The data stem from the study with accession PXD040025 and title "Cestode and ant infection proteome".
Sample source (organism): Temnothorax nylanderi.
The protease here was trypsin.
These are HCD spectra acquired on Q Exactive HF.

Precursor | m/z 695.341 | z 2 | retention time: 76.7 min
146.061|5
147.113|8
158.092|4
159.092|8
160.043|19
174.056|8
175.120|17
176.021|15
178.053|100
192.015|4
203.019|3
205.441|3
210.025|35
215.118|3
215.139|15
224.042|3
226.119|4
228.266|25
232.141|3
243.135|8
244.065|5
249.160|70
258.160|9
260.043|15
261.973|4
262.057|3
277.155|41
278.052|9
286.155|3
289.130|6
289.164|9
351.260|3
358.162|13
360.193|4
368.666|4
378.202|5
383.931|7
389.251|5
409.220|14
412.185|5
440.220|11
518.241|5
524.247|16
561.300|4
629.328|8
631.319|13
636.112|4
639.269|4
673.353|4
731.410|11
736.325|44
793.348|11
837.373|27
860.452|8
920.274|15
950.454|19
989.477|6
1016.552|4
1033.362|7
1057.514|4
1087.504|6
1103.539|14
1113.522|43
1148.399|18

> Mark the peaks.
a2 249.160, y6 736.325, y9 1113.522, b2 277.155, y7 837.373, y8 950.454, y1 175.120, y4 524.247, y3 409.220, b3 440.220, int. YLT 378.202, y6²⁺ 368.666, y5 639.269, y1-NH3 158.092, int. YLT-H2O 360.193

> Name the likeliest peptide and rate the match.
YIYLTPDDYAR, 0.99

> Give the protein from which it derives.
Acetyl-CoA carboxylase-like isoform X1 (LOC112461509, A0A6J1QPR7, Temnothorax curvispinosus), residues 1763 to 1773 (other genes whose proteins hold it: 2).

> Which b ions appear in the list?
b2 and b3.

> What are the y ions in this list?
y1, y3, y4, y5, y6, y7, y8 and y9.

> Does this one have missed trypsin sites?
No, none.